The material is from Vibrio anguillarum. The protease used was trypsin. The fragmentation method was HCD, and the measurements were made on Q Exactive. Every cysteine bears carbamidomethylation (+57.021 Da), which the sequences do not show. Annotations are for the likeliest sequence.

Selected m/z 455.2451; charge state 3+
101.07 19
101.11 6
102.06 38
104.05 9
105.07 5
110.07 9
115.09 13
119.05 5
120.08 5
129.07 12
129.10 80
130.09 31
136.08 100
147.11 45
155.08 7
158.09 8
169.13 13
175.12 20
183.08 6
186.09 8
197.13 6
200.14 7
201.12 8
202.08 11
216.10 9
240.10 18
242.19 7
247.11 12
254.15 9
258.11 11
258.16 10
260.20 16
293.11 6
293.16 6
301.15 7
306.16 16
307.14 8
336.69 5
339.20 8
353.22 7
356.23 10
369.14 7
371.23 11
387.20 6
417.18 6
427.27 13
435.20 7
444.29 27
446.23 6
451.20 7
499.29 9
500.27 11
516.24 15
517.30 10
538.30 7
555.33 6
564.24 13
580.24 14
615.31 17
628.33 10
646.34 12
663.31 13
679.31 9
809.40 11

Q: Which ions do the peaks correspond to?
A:
147.11 → y1
260.20 → y2
517.30 → y4
646.34 → y5
809.40 → y6
242.19 → b2
356.23 → b3
427.27 → b4
555.33 → b5
129.10 → y1-H2O
130.09 → y1-NH3
371.23 → y3-H2O
499.29 → y4-H2O
500.27 → y4-NH3
628.33 → y5-H2O
339.20 → b3-NH3
538.30 → b5-NH3
101.11 → a1
101.07 → Imm-Q
102.06 → Imm-E
136.08 → Imm-Y

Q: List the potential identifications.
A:
1. KLNAQYEQELK, confident

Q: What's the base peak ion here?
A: Ion Imm-Y is the peak at m/z 136.08: the immonium ion of tyrosine.

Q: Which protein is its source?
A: DegT/DnrJ/EryC1/StrS family aminotransferase (PL14_07270, A0ABD4QTQ0), residues 9 to 19 (shared; other genes: 2).

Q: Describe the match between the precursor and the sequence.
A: The theoretical m/z is 455.2454, which gives an error of -0.6 ppm.